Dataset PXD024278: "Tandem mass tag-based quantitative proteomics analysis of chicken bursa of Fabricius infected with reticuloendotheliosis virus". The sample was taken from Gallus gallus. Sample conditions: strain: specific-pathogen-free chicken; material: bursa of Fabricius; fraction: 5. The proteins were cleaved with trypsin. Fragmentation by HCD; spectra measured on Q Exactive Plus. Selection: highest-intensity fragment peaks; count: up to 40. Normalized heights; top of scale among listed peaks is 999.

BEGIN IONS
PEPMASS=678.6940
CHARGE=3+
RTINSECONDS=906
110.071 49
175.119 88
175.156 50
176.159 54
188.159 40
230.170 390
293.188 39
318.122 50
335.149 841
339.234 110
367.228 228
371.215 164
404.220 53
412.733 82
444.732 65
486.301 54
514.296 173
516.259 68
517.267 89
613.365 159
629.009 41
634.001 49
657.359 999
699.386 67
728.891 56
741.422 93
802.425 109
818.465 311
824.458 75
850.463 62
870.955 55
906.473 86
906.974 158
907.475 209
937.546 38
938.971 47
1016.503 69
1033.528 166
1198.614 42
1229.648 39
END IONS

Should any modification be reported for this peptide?
Yes, it is modified: a TMT 6/10/11-plex tag on the N-terminus, oxidation on M5, a TMT 6/10/11-plex tag on K9 and carbamidomethylation on C11.

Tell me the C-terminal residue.
Arginine, R.

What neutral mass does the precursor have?
Neutral mass = 3 × (m/z − 1.00728) = 2033.060 Da.

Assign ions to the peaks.
175.119  y1+ +R
335.149  y2+ +C[Carbamidomethyl]
404.220  y4++ +K[TMT6plex]D
1033.528  y6+ +PE
517.267  y6++
367.228  b1+ +[TMT6plex]-H
514.296  b2+ +F
613.365  b3+ +V
741.422  b4+ +Q
371.215  b4++
444.732  b5++ +M[Oxidation]
850.463  b10++
318.122  y2-NH3+
1016.503  y6-NH3+
1229.648  y8-CH4SO+
824.458  b5-CH4SO+
937.546  b6-CH4SO+
339.234  a1+
486.301  a2+
657.359  parent-CH4SO+++
699.386  int. PEK[TMT6plex]D
110.071  immonium H
230.170  intact tag

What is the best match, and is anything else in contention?
[TMT6plex]-HFVQM[Oxidation]LPEK[TMT6plex]DC[Carbamidomethyl]R (confidence 99%)

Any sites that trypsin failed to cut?
n = 1; after K9.